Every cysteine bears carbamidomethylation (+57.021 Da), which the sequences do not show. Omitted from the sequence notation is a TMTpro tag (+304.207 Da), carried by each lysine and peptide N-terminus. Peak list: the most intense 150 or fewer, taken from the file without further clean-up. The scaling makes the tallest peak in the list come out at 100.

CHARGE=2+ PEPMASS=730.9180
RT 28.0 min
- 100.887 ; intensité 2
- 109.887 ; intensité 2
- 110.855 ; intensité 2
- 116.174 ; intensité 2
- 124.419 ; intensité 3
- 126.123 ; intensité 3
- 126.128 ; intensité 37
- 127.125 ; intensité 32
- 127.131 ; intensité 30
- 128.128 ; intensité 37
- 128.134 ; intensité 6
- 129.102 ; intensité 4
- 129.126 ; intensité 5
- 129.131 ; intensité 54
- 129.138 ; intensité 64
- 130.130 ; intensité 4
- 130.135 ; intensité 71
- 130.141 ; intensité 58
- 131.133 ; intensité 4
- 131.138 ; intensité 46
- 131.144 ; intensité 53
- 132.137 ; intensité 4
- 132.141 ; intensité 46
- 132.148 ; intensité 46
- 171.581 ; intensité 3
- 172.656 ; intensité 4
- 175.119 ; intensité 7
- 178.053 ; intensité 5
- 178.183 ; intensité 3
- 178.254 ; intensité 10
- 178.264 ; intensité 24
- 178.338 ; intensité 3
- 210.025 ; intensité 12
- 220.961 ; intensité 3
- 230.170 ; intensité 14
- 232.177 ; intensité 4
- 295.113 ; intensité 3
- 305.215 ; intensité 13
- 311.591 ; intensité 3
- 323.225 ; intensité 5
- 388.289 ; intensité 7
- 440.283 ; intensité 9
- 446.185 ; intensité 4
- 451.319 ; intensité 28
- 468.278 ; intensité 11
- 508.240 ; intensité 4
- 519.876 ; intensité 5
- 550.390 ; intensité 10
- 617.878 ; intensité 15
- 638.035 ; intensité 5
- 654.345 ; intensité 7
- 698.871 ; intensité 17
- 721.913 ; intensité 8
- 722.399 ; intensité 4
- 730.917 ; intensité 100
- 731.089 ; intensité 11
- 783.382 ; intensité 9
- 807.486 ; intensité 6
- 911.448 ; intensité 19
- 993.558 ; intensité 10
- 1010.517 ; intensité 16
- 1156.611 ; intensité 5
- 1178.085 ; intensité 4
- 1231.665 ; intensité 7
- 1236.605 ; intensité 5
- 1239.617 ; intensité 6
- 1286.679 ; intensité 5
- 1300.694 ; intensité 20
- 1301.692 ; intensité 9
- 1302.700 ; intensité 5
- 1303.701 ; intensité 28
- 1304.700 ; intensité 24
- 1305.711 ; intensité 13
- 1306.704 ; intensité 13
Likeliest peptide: YGEEQVK
Chance of being right: 95%
PTMs: only the fixed ones
Theoretical neutral mass: 1459.8168 Da
Share of listed intensity explained: 72%
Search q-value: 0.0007
Measured neutral mass: 1459.821 Da
Order not fixed by the main ion series: G2-E3
Fragment matches: 451.32 -> y1 +K, 550.39 -> y2 +V, 807.49 -> y4 +EQ, 993.56 -> y6 +GE, 468.28 -> b1 +Y, 654.35 -> b3 +GE, 783.38 -> b4 +E, 911.45 -> b5 +Q, 1010.52 -> b6 +V, 440.28 -> a1, 721.91 -> p-18^2, 722.40 -> p-17^2, 730.92 -> p^2, 305.22 -> whole tag, 126.12 -> tag reporter, 126.13 -> tag reporter, 127.13 -> tag reporter, 127.13 -> tag reporter, 128.13 -> tag reporter, 128.13 -> tag reporter, 129.13 -> tag reporter, 129.13 -> tag reporter, 129.14 -> tag reporter, 130.13 -> tag reporter, 130.14 -> tag reporter, 130.14 -> tag reporter, 131.13 -> tag reporter, 131.14 -> tag reporter, 131.14 -> tag reporter, 132.14 -> tag reporter, 132.14 -> tag reporter, 132.15 -> tag reporter

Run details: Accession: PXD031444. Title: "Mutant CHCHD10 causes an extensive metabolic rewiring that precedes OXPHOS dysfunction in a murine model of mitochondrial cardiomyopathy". Source species: Mus musculus. Sample conditions: material: heart. Enzyme used for proteolysis: trypsin. Instrument: Orbitrap Fusion Lumos; fragmentation: HCD.